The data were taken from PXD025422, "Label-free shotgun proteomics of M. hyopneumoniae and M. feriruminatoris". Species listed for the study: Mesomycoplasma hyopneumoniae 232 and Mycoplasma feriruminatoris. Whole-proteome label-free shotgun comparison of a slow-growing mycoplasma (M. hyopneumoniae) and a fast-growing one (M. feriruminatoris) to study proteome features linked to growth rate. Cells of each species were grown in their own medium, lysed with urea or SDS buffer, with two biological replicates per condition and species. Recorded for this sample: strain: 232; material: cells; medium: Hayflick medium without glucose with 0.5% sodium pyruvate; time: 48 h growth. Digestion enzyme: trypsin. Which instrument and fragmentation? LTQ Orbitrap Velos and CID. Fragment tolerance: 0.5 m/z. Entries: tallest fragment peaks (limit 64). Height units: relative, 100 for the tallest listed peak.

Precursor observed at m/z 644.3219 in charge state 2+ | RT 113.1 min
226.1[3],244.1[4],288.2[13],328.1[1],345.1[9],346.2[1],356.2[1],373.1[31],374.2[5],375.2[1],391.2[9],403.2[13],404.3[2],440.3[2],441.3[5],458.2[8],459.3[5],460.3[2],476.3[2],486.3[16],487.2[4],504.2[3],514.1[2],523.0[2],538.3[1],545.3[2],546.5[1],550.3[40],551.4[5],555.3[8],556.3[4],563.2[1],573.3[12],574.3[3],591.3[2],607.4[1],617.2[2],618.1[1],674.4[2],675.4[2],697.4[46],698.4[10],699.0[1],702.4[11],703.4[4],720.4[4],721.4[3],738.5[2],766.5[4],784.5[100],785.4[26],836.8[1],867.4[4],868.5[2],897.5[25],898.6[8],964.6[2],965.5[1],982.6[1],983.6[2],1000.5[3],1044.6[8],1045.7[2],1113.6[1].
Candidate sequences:
1. ENFLSFFDLR - very strong
Chemical formula: C61H86N14O17
Cleavages seen: 8 of 9
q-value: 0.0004
Species: Mesomycoplasma hyopneumoniae
Annotated peaks:
226.1[3] <b2-H2O>,244.1[4] <b2>,288.2[13] <y2>,328.1[1] <?>,345.1[9] <?>,346.2[1] <?>,356.2[1] <?>,373.1[31] <b3-H2O>,374.2[5] <?>,375.2[1] <?>,391.2[9] <b3>,403.2[13] <y3>,404.3[2] <y3+i>,440.3[2] <?>,441.3[5] <?>,458.2[8] <?>,459.3[5] <?>,460.3[2] <?>,476.3[2] <a4>,486.3[16] <b4-H2O>,487.2[4] <?>,504.2[3] <b4>,514.1[2] <?>,523.0[2] <?>,538.3[1] <?>,545.3[2] <?>,546.5[1] <?>,550.3[40] <y4>,551.4[5] <y4+i>,555.3[8] <?>,556.3[4] <?>,563.2[1] <?>,573.3[12] <b5-H2O>,574.3[3] <?>,591.3[2] <b5>,607.4[1] <?>,617.2[2] <?>,618.1[1] <?>,674.4[2] <?>,675.4[2] <?>,697.4[46] <y5>,698.4[10] <y5+i>,699.0[1] <?>,702.4[11] <?>,703.4[4] <?>,720.4[4] <b6-H2O>,721.4[3] <?>,738.5[2] <?>,766.5[4] <y6-H2O>,784.5[100] <y6>,785.4[26] <y6+i>,836.8[1] <?>,867.4[4] <b7-H2O>,868.5[2] <?>,897.5[25] <y7>,898.6[8] <y7+i>,964.6[2] <?>,965.5[1] <?>,982.6[1] <?>,983.6[2] <?>,1000.5[3] <b8>,1044.6[8] <y8>,1045.7[2] <y8+i>,1113.6[1] <b9>.